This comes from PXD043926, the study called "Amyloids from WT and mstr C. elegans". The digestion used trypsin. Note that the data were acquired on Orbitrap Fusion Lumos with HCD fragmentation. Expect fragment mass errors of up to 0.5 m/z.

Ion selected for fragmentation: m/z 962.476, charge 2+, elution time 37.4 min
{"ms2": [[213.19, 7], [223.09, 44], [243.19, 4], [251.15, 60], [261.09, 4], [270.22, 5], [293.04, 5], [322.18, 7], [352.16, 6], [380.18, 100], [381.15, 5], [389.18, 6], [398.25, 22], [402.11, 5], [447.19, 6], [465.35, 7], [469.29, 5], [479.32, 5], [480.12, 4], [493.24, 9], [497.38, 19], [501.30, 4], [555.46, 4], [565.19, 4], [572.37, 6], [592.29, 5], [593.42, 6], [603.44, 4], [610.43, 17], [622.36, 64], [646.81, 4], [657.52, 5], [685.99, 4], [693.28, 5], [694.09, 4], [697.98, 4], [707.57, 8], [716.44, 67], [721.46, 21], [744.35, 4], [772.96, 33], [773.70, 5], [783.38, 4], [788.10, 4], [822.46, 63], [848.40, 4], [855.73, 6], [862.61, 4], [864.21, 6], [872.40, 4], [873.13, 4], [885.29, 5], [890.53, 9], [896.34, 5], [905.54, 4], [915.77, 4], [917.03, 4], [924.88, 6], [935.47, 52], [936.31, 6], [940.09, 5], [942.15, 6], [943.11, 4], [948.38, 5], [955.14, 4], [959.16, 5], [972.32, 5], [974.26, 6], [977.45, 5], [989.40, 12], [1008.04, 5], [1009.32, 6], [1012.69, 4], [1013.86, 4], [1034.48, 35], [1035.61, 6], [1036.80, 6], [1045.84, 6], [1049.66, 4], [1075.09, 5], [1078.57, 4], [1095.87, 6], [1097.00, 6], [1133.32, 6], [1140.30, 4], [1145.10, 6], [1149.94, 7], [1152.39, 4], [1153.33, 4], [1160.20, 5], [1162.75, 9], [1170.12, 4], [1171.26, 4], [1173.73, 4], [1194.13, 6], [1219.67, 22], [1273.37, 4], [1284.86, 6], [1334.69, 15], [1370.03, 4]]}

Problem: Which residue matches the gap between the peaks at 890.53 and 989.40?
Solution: The difference is 98.87, which corresponds to valine (V), residue mass 99.07.

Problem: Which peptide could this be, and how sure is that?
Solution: SYELPDGQVITVGNERF [0.99]

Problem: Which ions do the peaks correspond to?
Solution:
ion	m/z
a2	223.09
b2	251.15
y2	322.18
a3	352.16
b3	380.18
b3 13C	381.15
a4	465.35
b4	493.24
b5-H2O	572.37
y11++	610.43
y5	622.36
y13++	716.44
y6	721.46
b7-H2O	744.35
y14++	772.96
y7	822.46
b8-H2O	872.40
b8	890.53
y8	935.47
y8 13C	936.31
b9	989.40
y9	1034.48
y9 13C	1035.61
y10	1162.75
y11	1219.67
y12	1334.69